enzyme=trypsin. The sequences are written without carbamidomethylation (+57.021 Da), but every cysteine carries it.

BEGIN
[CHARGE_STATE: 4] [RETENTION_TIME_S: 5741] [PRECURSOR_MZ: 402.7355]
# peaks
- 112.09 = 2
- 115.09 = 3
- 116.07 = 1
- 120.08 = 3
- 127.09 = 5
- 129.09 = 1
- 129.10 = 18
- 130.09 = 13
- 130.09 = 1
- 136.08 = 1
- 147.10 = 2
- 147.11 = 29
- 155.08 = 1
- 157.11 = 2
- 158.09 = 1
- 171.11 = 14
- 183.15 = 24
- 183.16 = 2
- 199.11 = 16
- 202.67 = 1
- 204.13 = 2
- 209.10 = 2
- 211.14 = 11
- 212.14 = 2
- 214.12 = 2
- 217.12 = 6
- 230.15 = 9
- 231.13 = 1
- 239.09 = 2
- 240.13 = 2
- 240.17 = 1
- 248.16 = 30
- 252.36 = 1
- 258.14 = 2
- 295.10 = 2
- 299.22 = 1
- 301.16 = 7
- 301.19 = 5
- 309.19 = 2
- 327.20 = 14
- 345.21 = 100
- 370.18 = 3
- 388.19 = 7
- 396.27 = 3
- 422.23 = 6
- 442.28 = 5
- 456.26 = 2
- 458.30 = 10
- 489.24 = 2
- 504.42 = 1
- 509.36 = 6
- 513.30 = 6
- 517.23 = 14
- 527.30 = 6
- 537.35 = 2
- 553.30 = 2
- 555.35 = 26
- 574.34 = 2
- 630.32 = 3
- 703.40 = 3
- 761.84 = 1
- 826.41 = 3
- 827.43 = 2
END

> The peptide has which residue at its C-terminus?
It is lysine (K).

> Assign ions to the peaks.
{"y3": 345.21, "y2": 248.16, "y1": 147.11, "y5": 555.35, "internal PI-CO": 183.15, "y1-H2O": 129.10, "internal PT": 199.11, "y3-H2O": 327.20, "b5": 517.23, "internal PT-CO": 171.11, "y1-NH3": 130.09, "internal PI": 211.14, "y4": 458.30, "y2-H2O": 230.15, "b4": 388.19, "b3": 301.16, "b10^2": 527.30, "b8^2": 422.23, "internal GP-CO": 127.09, "b6": 630.32, "b8-NH3": 826.41, "b4-H2O": 370.18, "a5": 489.24, "R-NH3 immonium": 112.09, "internal EIRG": 456.26, "internal GP": 155.08, "y2-NH3": 231.13, "y2-NH3^2": 116.07}

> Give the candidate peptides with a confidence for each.
RSGSEIRGPIPLPTK, confident, 99%

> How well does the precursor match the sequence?
With a calculated m/z of 402.7361, the error comes to -1.6 ppm.

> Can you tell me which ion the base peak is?
The signal at m/z 345.21 corresponds to y3, namely the last 3 residues (PTK), charge 1+.

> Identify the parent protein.
Small ribosomal subunit protein uS10 (rpsJ, P66328, Helicobacter pylori), residues 29 to 43.